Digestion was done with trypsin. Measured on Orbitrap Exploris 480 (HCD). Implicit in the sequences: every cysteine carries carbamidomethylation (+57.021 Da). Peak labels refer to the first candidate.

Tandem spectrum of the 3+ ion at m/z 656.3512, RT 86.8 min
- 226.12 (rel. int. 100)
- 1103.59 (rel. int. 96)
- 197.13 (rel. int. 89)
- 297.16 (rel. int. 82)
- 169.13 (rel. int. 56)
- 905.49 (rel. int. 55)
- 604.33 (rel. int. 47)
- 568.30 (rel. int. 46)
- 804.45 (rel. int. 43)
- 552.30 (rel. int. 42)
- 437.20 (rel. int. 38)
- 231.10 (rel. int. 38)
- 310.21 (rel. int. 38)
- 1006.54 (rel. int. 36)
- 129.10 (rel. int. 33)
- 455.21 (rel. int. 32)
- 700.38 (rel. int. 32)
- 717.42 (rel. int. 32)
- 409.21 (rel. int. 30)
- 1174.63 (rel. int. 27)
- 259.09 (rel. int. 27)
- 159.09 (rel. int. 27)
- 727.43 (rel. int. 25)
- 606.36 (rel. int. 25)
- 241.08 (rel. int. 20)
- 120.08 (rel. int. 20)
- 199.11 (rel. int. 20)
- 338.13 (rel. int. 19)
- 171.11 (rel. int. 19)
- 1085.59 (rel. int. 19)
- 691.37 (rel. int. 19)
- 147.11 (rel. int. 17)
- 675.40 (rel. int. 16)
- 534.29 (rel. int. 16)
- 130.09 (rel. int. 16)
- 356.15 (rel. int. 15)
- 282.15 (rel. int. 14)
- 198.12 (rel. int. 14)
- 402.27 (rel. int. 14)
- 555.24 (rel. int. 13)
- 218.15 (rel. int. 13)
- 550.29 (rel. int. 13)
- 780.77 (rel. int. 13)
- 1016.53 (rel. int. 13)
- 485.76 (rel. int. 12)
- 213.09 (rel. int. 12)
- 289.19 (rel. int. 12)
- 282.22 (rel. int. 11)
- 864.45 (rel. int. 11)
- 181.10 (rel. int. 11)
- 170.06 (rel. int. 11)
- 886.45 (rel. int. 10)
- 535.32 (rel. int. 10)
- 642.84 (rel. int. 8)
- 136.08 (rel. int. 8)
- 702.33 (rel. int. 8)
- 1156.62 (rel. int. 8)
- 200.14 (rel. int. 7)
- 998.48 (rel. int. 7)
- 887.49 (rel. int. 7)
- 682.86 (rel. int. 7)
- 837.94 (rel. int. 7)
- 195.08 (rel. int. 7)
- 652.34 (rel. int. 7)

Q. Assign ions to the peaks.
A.
129.10 → y1-H2O
130.09 → y1-NH3
147.11 → y1
169.13 → internal-PV-CO
171.11 → internal-PT-CO
181.10 → internal-PT-H2O
197.13 → internal-PV
198.12 → internal-PQ-CO
199.11 → internal-PT
200.14 → y2-H2O
218.15 → y2
226.12 → internal-PQ
231.10 → a2
241.08 → b2-H2O
259.09 → b2
289.19 → y3
297.16 → internal-PQA
310.21 → internal-PVI
338.13 → b3-H2O
356.15 → b3
402.27 → y4
437.20 → b4-H2O
455.21 → b4
535.32 → internal-PVIPQ
550.29 → b5-H2O
552.30 → y11++
568.30 → b5
604.33 → y6
606.36 → internal-PVIPQA
642.84 → y13-H2O++
691.37 → y14-H2O++
700.38 → y14++
717.42 → y7
804.45 → y8
864.45 → b8
887.49 → y9-H2O
905.49 → y9
1006.54 → y10
1085.59 → y11-H2O
1103.59 → y11
1156.62 → y12-H2O
1174.63 → y12

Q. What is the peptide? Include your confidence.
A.
#1 EEPVIPQAPTTSLSDLAAK, 99%